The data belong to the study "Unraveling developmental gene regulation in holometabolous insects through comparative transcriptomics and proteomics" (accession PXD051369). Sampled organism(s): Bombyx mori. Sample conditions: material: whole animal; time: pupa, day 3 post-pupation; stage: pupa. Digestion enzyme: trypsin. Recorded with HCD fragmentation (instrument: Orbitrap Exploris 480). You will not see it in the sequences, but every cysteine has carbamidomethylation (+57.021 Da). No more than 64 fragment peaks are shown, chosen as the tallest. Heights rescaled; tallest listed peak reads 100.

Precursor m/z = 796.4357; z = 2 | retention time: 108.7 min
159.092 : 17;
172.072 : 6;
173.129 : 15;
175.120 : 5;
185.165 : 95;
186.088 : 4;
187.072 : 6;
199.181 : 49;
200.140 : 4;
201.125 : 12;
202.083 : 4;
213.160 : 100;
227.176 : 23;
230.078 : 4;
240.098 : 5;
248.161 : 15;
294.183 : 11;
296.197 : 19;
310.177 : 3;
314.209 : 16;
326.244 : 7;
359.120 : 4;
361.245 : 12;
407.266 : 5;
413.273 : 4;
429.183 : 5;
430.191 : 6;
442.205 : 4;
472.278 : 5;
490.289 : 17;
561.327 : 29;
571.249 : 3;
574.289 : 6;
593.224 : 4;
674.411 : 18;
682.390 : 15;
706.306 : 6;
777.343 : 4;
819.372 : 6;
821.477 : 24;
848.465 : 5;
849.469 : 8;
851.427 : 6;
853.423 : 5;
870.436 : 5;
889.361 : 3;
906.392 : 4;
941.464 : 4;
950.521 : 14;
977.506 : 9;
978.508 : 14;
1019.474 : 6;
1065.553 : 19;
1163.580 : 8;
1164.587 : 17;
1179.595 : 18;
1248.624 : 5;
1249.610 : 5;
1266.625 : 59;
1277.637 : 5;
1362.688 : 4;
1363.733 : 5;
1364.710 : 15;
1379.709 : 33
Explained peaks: 213.160 b2+ | 185.165 a2+ | 1266.625 y11+ | 1379.709 y12+ | 561.327 y5+ | 821.477 y7+ | 1065.553 y9+ | 674.411 y6+ | 1179.595 y10+ | 490.289 y4+ | 248.161 y2+ | 173.129 int(LS-CO) | 950.521 y8+ | 361.245 y3+ | 201.125 int(LS) | 326.244 b3+ | 430.191 int(LSND) | 472.278 y4-H2O+ | 1248.624 y11-H2O+ | 202.083 int(SN) | 359.120 int(NDE) | 1362.688 y12-NH3+ | 230.078 int(ND) | 413.273 b4+
Possible sequences:
1. VLLSNDEFLAELTK, probability 99%
PTMs: none; Molecular formula: C72H118N16O24; Calculated monoisotopic mass: 1590.8505 Da; Precursor mass error: +4.0 ppm; Matched intensity: 60%; Cleavages seen: 11 of 13; Residues whose order the peaks leave open: V1-L2, T13-K14
Probably co-isolated: LISLWENNNVIFK, charge 2, m/z 795.44; its peaks: 227.176 b2+ | 294.183 y2+ | 314.209 b3+ | 407.266 y3+ | 848.465 y7+ | 977.506 y8+ | 1163.580 y9+